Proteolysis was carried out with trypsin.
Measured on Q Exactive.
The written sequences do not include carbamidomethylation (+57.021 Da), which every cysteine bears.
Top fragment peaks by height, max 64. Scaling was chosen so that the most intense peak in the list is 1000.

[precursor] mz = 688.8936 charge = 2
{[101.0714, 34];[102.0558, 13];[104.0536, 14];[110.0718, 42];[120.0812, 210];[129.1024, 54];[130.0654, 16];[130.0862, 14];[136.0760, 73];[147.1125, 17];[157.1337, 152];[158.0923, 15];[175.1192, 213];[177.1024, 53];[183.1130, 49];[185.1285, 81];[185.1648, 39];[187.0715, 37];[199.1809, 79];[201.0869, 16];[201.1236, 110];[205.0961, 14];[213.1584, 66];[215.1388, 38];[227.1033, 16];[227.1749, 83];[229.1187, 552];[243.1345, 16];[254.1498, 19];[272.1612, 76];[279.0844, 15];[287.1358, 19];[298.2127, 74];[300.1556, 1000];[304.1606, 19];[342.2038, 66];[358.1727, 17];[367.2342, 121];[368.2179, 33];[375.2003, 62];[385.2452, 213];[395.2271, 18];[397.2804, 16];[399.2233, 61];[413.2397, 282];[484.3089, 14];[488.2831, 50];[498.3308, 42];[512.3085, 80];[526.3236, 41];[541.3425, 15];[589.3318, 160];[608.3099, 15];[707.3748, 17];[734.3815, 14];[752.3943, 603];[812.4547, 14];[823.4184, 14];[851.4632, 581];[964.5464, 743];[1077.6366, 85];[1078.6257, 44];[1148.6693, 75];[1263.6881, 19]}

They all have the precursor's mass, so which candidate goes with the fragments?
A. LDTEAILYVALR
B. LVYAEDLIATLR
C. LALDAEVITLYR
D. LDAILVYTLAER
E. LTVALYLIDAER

D, LDAILVYTLAER.

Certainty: confident, 99%
Matched peaks: 102.0558 -> imm(E), 136.0760 -> imm(Y), 157.1337 -> internal AI-28, 158.0923 -> y1-17, 175.1192 -> y1, 185.1285 -> internal AI, 185.1648 -> internal LV-28, 187.0715 -> internal DA, 199.1809 -> internal IL-28, 201.0869 -> internal AE, 201.1236 -> a2, 213.1584 -> internal LV, 215.1388 -> internal TL, 227.1749 -> internal IL, 229.1187 -> b2, 272.1612 -> a3, 287.1358 -> y2-17, 298.2127 -> internal AIL, 300.1556 -> b3, 304.1606 -> y2, 358.1727 -> y3-17, 375.2003 -> y3, 385.2452 -> a4, 395.2271 -> b4-18, 397.2804 -> internal AILV, 413.2397 -> b4, 488.2831 -> y4, 498.3308 -> a5, 526.3236 -> b5, 589.3318 -> y5, 734.3815 -> y6-18, 752.3943 -> y6, 851.4632 -> y7, 964.5464 -> y8, 1077.6366 -> y9, 1148.6693 -> y10, 1263.6881 -> y11